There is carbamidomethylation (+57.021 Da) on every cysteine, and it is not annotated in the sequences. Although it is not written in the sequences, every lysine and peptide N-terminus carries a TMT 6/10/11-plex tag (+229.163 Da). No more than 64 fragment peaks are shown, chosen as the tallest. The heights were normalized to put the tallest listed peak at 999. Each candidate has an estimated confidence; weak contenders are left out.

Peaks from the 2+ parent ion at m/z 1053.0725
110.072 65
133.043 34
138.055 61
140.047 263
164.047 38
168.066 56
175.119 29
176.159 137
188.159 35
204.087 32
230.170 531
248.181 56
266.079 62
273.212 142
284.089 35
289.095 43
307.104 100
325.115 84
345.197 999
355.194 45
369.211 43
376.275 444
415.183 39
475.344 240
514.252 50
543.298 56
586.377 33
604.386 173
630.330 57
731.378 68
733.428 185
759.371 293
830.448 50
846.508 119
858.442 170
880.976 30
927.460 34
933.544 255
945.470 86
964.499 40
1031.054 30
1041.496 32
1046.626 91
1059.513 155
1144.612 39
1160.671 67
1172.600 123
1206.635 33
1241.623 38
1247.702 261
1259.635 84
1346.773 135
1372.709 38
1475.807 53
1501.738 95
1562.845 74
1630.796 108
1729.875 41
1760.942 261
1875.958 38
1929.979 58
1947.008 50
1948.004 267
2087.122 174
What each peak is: cleaved tag 230.170; b1 345.197; y1 376.275; int PTSE 415.183; y2 475.344; int PTSEV 514.252; b3 543.298; y3-H2O 586.377; y3 604.386; b4 630.330; a5 731.378; y4 733.428; b5 759.371; a6 830.448; y5 846.508; b6 858.442; y14^2+ 880.976; b7-H2O 927.460; y6 933.544; b7 945.470; b8-H2O 1041.496; y7 1046.626; b8 1059.513; y8 1160.671; b9 1172.600; b10-H2O 1241.623; y9 1247.702; b10 1259.635; y10 1346.773; b11 1372.709; y11 1475.807; y12 1562.845; b13 1630.796; b14 1729.875; y14 1760.942
Ranking: {"DPTSEVSNLSLEEVK": "99%"}
Molecular formula: C85[13C]8H155N19[15N]2O33
Error: -0.0 ppm
Matched intensity: 71%
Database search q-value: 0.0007
Protein: pyridoxal 5'-phosphate synthase (glutamine hydrolyzing) (NEMVEDRAFT_v1g194582, A7SXL5)
Residues the ladder does not order: P2-T3

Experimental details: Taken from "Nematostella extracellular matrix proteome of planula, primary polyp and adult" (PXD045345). Material from Nematostella vectensis was analysed. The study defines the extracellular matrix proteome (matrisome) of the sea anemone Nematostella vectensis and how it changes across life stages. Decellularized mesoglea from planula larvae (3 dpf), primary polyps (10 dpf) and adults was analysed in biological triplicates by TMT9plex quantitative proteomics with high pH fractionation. Digestion was done with trypsin. Spectra were acquired on Q Exactive.